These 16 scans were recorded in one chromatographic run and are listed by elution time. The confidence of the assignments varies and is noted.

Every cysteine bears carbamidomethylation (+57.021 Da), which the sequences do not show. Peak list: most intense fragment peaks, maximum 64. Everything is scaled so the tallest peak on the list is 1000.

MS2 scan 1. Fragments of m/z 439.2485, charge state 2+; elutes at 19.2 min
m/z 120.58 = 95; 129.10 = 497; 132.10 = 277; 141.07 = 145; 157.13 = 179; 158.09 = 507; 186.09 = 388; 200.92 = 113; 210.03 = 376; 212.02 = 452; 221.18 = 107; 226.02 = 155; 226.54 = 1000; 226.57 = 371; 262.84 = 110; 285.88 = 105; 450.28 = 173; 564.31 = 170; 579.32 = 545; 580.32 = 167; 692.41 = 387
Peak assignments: 129.10 y1-H2O; 158.09 a2; 186.09 b2; 450.28 y3; 579.32 y4; 692.41 y5
Best match: NAIEFRK
Confidence: fairly high, 95%
Organism: Fervidobacterium islandicum | Neutral mass: 876.482 Da

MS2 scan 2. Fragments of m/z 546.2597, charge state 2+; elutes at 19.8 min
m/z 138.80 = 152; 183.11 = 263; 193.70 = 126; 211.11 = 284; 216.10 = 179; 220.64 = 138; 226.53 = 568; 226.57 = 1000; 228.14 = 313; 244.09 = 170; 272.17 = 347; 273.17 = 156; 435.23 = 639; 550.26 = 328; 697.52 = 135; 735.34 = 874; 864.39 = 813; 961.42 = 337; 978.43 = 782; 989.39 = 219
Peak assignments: 211.11 b2-NH3; 216.10 int NE-CO; 228.14 b2; 244.09 int NE; 272.17 y2; 435.23 y3; 550.26 y4; 735.34 y6; 864.39 y7; 978.43 y8
Best match: INEGQDYPR
Confidence: high, 99%
Organism: Fervidobacterium islandicum | Neutral mass: 1090.505 Da

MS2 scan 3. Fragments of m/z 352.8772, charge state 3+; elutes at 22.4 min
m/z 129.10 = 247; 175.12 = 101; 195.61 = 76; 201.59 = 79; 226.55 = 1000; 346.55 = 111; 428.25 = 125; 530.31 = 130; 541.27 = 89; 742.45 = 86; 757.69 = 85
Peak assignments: 175.12 y1; 428.25 b4; 530.31 y4; 742.45 y6
Best match: ADKLVNQLR
Confidence: high, 99%
Organism: Fervidobacterium islandicum | Neutral mass: 1055.610 Da

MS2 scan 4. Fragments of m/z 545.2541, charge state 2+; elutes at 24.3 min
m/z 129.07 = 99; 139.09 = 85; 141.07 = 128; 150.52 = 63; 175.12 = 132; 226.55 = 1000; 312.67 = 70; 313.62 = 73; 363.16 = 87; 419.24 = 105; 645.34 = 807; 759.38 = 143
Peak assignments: 129.07 b2; 175.12 y1; 419.24 y3; 645.34 y5; 759.38 y6
Best match: AGSDNPEMIR
Confidence: high, 99%
Organism: Fervidobacterium islandicum | Neutral mass: 1088.494 Da

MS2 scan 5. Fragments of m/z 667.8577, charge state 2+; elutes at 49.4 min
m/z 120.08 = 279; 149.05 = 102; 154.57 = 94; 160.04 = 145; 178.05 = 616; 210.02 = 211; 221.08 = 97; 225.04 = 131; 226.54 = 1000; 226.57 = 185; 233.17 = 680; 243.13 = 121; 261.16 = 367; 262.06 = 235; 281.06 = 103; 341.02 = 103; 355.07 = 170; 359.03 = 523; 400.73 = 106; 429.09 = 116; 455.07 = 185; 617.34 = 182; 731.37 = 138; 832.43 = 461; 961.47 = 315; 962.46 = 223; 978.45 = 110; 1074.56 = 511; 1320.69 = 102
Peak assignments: 120.08 immonium F; 233.17 a2; 261.16 b2; 617.34 y6; 832.43 y8; 961.47 y9; 1074.56 y10
Best match: FIIETNAGNTVR
Confidence: fairly high, 90%
Organism: Fervidobacterium islandicum | Neutral mass: 1333.701 Da

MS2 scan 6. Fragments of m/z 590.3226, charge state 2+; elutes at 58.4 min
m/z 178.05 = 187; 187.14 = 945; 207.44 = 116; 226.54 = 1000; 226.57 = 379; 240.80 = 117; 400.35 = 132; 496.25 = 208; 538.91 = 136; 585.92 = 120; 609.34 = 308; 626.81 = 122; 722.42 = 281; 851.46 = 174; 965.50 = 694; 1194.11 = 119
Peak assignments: 187.14 a2; 496.25 y4; 609.34 y5; 722.42 y6; 851.46 y7; 965.50 y8
Best match: TINELLYSAR
Confidence: high, 99%
Organism: Fervidobacterium islandicum | Neutral mass: 1178.631 Da

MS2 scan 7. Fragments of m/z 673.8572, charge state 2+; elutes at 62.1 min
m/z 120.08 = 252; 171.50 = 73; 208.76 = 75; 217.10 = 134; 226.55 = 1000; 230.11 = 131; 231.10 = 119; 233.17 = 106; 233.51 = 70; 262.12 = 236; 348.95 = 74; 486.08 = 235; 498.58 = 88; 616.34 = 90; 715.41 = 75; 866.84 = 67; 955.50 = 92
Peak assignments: 120.08 immonium F; 262.12 b2; 616.34 y5; 715.41 y6; 955.50 y8-NH3
Best match: FNLQEVQNNLK
Confidence: fairly high, 90%
Organism: Fervidobacterium islandicum | Neutral mass: 1345.700 Da

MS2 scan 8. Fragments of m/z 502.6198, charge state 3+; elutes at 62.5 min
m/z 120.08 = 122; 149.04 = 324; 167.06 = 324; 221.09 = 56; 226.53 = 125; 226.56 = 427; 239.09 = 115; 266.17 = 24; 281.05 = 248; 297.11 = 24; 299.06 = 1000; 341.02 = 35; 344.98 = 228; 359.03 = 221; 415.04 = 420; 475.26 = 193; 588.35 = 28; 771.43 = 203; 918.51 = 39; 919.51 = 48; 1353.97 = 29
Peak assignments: 120.08 immonium F; 475.26 y5; 588.35 y6; 771.43 b7; 918.51 b8
Best match: RALLTTDFIGVSGR
Confidence: low, 60%
Neutral mass: 1504.838 Da

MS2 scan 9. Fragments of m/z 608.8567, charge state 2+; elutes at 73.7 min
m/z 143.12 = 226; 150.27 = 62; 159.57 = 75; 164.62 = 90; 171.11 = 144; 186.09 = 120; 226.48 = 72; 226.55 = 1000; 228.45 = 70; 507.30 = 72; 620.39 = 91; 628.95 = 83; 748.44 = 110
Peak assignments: 143.12 a2; 171.11 b2; 507.30 y4; 620.39 y5; 748.44 y7
Best match: AVGQLGAIFNVK
Confidence: fairly high, 90%
Organism: Fervidobacterium islandicum | Neutral mass: 1215.699 Da

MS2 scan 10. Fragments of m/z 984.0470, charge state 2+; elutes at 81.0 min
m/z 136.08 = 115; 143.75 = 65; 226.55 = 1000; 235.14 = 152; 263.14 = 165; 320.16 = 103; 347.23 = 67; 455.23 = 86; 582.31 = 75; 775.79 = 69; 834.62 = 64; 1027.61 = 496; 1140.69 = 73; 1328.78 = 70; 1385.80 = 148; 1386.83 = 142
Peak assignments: 136.08 immonium Y; 235.14 a2; 263.14 b2; 320.16 int YGV; 347.23 y3; 1027.61 y10; 1140.69 y11; 1328.78 y13; 1385.80 y14
Best match: VYYGVGSTLPTGVQVVSLK
Confidence: fairly high, 90%
Organism: Fervidobacterium islandicum | Neutral mass: 1966.079 Da

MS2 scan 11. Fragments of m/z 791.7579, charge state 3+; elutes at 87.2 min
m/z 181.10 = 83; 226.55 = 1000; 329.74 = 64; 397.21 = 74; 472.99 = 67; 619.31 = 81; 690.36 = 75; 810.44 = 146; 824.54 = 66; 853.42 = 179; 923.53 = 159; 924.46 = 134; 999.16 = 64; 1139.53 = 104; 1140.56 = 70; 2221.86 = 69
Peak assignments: 619.31 y5; 690.36 y6; 810.44 b9; 853.42 y7; 923.53 b10; 924.46 y8; 1139.53 y10
Best match: LLAGAQAGQLPTISQAYANWTAK
Confidence: fairly high, 90%
Organism: Fervidobacterium islandicum | Neutral mass: 2372.252 Da

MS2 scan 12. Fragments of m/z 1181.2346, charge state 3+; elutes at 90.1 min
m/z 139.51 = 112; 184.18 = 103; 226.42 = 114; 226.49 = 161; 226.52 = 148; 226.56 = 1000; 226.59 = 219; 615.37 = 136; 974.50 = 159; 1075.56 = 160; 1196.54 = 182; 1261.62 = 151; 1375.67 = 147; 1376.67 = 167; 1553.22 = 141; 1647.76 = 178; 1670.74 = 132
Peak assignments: 615.37 y5; 974.50 y9; 1075.56 y10; 1196.54 b12; 1261.62 y12; 1375.67 y13; 1376.67 y13 isotope
Best match: NSSVTATNSGNYPYVGGLIGDVNADTGSTNPMIVR
Confidence: low, 60%
Neutral mass: 3540.682 Da

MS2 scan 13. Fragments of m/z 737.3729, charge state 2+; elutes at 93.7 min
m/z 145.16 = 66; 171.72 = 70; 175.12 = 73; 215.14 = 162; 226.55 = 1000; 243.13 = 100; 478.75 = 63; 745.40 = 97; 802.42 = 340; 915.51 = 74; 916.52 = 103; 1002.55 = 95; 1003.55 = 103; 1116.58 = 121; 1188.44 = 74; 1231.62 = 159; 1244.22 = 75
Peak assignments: 175.12 y1; 215.14 a2; 243.13 b2; 745.40 y5; 802.42 y6; 915.51 y7; 1002.55 y8; 1003.55 y8 isotope; 1116.58 y9; 1231.62 y10
Best match: IEDNSLGYFLFR
Confidence: high, 99%
Organism: Fervidobacterium islandicum | Neutral mass: 1472.731 Da

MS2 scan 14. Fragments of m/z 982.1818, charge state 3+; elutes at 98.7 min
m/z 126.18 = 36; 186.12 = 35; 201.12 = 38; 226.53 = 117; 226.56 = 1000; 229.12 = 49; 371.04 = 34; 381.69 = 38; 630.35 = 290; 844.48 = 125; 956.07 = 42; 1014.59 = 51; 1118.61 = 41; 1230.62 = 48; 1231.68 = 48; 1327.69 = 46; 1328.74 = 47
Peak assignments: 201.12 a2; 229.12 b2; 630.35 y6; 844.48 y8; 1014.59 y10; 1118.61 b9; 1231.68 b10; 1327.69 y13
Best match: DIYGWKLEILNSANPDTGITIPEISGK
Confidence: fairly high, 90%
Organism: Fervidobacterium islandicum | Neutral mass: 2943.524 Da

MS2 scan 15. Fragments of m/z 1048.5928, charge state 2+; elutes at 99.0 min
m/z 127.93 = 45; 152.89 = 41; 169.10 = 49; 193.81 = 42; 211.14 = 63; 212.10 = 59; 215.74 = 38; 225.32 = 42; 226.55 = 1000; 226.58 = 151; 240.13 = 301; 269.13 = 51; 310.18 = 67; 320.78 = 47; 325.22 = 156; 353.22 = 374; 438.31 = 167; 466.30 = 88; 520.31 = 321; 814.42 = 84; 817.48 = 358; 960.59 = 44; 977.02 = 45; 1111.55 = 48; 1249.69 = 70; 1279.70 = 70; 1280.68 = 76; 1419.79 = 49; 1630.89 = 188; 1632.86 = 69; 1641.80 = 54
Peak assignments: 211.14 b2; 240.13 int PAA; 269.13 int PNG; 310.18 y2; 325.22 a4; 353.22 b4; 438.31 a5; 466.30 b5; 520.31 y4; 817.48 y7; 960.59 b10; 1249.69 y11; 1279.70 b13; 1419.79 y13; 1630.89 y15
Best match: IPAALPNGLLGFDPSLPLYK
Confidence: fairly high, 90%
Organism: Fervidobacterium islandicum | Neutral mass: 2095.171 Da

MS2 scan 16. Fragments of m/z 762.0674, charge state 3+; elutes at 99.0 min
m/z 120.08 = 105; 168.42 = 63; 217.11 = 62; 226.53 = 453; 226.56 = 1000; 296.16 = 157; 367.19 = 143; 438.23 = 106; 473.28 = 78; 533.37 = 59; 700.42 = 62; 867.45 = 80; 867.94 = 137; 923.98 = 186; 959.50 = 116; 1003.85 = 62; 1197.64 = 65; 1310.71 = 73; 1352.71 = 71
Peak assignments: 120.08 immonium F; 296.16 b3; 367.19 b4; 438.23 b5; 473.28 y4; 700.42 y6; 867.45 y14(2+); 923.98 y15(2+); 959.50 y16(2+); 1197.64 b11; 1310.71 b12
Best match: (-17.03)-QALAALIDRDFICNQVLQGR
Confidence: fairly high, 90%
Organism: Fervidobacterium islandicum | Neutral mass: 2283.180 Da

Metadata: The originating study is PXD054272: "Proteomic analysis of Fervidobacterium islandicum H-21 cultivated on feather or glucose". Sample: Fervidobacterium islandicum. The protein sample was treated with trypsin for digestion. Acquired on Orbitrap Exploris 480.